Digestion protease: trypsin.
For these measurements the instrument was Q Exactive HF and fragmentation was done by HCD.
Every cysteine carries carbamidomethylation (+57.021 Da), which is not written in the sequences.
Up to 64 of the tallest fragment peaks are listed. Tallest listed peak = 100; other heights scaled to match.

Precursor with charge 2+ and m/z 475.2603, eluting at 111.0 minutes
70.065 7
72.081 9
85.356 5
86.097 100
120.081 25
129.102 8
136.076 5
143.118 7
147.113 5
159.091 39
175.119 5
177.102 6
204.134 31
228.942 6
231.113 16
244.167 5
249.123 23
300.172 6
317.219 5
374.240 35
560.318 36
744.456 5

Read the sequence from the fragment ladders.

Precursor m/z 475.2603, charge 2+, neutral mass 948.506 Da.

y series, C-terminal residue first, counted from water plus a proton (19.018):
y1 147.113: +128.095 = K
y2 204.134: +57.021 = G
y3 317.219: +113.085 = L/I
y4 374.240: +57.021 = G
y5 560.318: +186.078 = W
Remaining mass between the last y ion and MH+: 389.20 = an unassigned stretch

Putting the steps together: {389.20}WGLGK. This is not a full sequence. I and L are not distinguished.

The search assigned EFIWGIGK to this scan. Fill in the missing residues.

The gap of 389.20 is EFI, calculated 389.195.
The peptide's calculated mass is 948.507 Da.

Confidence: 99%
Peaks accounted for: 86.097: imm. L/I; 120.081: imm. F; 129.102: y1-H2O; 147.113: y1; 159.091: imm. W; 204.134: y2; 249.123: a2; 300.172: int. IW; 317.219: y3; 374.240: y4; 560.318: y5